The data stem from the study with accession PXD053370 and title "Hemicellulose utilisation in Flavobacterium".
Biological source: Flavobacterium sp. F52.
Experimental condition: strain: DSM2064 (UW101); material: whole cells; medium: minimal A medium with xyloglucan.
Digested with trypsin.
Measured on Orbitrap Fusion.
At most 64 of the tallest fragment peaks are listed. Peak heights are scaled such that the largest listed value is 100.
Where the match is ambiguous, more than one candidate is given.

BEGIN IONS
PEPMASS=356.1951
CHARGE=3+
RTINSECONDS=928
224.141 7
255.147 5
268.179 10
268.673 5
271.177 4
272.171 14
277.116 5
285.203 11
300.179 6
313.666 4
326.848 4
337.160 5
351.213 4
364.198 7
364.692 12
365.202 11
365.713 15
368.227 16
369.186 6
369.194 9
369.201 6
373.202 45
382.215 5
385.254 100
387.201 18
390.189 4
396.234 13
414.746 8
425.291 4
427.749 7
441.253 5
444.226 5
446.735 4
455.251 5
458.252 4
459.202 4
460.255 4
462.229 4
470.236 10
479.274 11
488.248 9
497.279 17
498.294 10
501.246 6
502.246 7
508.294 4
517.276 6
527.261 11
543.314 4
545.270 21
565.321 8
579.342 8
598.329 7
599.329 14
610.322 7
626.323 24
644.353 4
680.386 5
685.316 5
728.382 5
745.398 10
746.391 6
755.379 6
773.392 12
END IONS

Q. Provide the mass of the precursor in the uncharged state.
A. It is 1065.563 Da, since (m/z − 1.00728) × 3 gives that value.

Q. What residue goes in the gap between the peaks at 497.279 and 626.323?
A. The gap equals 129.044 and corresponds to glutamate (E), which has a residue mass of 129.043.

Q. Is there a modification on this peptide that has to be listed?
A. No modification to report.

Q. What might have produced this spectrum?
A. RKPDEFFK
Confidence: 95%

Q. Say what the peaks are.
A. {"441.253": "y3 +FFK", "685.316": "y5 +DE", "285.203": "b2 +RK", "497.279": "b4 +PD", "626.323": "b5 +E", "313.666": "b5 2+", "773.392": "b6 +F", "387.201": "b6 2+", "446.735": "y7-H2O 2+", "268.179": "b2-NH3", "479.274": "b4-H2O", "755.379": "b6-H2O", "598.329": "a5", "745.398": "a6"}

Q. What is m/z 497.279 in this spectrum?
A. m/z 497.279 is identified as b4, representing the first 4 residues (RKPD), charge 1+.

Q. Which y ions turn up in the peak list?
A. y3 and y5.